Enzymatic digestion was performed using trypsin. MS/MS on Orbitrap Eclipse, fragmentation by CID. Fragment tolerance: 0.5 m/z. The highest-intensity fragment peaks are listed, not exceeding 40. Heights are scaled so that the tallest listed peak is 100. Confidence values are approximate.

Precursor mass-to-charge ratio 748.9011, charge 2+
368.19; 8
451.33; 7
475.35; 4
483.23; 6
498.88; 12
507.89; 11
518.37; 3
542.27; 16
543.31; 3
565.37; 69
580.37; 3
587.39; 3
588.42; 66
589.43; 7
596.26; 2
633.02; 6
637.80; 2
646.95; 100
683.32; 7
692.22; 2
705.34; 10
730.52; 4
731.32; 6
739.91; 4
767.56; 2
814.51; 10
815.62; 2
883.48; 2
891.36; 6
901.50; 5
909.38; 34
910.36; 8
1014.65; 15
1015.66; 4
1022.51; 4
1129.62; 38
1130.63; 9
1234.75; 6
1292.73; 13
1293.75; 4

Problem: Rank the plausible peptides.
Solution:
  (tmtpro)-GLLPESLDYW: 99%

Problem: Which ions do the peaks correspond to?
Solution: 368.19: y2, 475.35: b2, 483.23: y3, 588.42: b3, 589.43: b3 13C, 596.26: y4, 683.32: y5, 739.91: precursor-H2O(2+), 814.51: b5, 815.62: b5 13C, 883.48: b6-H2O, 891.36: y7-H2O, 901.50: b6, 909.38: y7, 910.36: y7 13C, 1014.65: b7, 1015.66: b7 13C, 1022.51: y8, 1129.62: b8, 1130.63: b8 13C, 1292.73: b9, 1293.75: b9 13C

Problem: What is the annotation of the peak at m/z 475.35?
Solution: The identity of the m/z 475.35 peak is b2: the first 2 residues (GL), charge 1+.